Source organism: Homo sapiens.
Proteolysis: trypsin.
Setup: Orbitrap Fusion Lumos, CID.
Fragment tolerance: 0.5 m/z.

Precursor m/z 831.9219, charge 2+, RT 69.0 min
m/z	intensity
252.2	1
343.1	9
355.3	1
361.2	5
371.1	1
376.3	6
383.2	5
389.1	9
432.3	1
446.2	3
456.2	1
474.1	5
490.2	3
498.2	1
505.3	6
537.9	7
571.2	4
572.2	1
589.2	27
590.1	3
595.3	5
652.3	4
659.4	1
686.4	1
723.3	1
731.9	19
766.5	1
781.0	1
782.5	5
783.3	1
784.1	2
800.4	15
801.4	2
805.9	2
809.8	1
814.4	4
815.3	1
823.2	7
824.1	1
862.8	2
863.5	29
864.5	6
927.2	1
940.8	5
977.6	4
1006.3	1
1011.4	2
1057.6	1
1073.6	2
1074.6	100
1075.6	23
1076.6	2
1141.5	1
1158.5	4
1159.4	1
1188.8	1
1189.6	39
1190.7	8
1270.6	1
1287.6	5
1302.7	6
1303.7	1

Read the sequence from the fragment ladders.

Precursor record: m/z 831.9219 | charge 2+ | neutral mass 1661.829 Da.

Start at 19.018 (water plus a proton) and follow the y series from the C-terminus:
y1 376.3: +357.3 = K(+229.16)
y2 505.3: +129.0 = E
y3 652.3: +147.0 = F
y4 766.5: +114.2 = N
y5 863.5: +97.0 = P
y6 977.6: +114.1 = N
y7 1074.6: +97.0 = P
y8 1189.6: +115.0 = D
y9 1302.7: +113.1 = L/I
The whole peptide (MH+) lies 360.1 above the last y ion, matching an unresolved gap

b ions, from the N-terminus, starting at a proton (1.007):
b? 361.2: +360.2 = an unresolved gap
b? 474.1: +112.9 = L/I
b? 589.2: +115.1 = D
b? 800.4: +211.2 = a gap that may be N + P (this step gives no order)
b? 1011.4: +211.0 = a gap that may be N + P (this step gives no order)
b? 1158.5: +147.1 = F
b? 1287.6: +129.1 = E
Interval from the last b ion to the full peptide (MH+ less H2O): 357.2 = K(+229.16)

Sequence with mass gaps: {360.2}LDPNPNFEK(tmt). L stands for leucine or isoleucine, which have the same mass.

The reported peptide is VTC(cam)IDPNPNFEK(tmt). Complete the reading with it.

360.2 Da is VTC(cam), whose residues add up to 360.147.
The peptide's calculated mass is 1661.829 Da.

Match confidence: 0.99
Ions assigned:
ion	m/z
y1 +K(tmt)	376.3
y2 +E	505.3
y3 +F	652.3
y4 +N	766.5
y5 +P	863.5
y6 +N	977.6
y7 +P	1074.6
y7^2	537.9
y8 +D	1189.6
y8^2	595.3
y9 +I	1302.7
y10^2 +C(cam)	731.9
b3 +VTC(cam)	361.2
b4 +I	474.1
b5 +D	589.2
b7 +PN	800.4
b9 +PN	1011.4
b10 +F	1158.5
b11 +E	1287.6
b3-18	343.1
b5-18	571.2
a4	446.2
b5-18 isotope	572.2
b5 isotope	590.1
b7 isotope	801.4
y5 isotope	864.5
y7 isotope	1075.6
b10 isotope	1159.4
y8 isotope	1190.7
y9 isotope	1303.7